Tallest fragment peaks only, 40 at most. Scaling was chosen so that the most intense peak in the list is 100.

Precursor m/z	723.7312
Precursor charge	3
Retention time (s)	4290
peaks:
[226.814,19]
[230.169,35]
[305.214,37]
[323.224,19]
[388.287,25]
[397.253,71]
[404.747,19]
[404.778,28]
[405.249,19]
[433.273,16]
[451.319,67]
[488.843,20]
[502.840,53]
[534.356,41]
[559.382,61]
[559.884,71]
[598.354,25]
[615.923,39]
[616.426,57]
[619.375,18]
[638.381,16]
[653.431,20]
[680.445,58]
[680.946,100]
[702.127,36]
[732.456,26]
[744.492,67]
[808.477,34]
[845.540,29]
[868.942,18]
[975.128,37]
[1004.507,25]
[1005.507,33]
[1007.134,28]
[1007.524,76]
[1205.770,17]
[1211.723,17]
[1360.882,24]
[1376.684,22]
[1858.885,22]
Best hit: [TMTpro]-QQLEELESDWRK[TMTpro] (good)
Modified residues: a TMTpro tag on the N-terminus and a TMTpro tag on K12; Molecular formula: C83[13C]14H155N21[15N]4O30; Share of listed intensity explained: 15%; Cleavages seen: 3 of 11; Residues whose order the peaks leave open: Q2-D9, W10-R11
Matched peaks: 305.214: whole tag; 397.253: y3²⁺; 433.273: b1; 451.319: y1; 1376.684: b9

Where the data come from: Proteolytic enzyme: trypsin. Acquired on Orbitrap Fusion Lumos.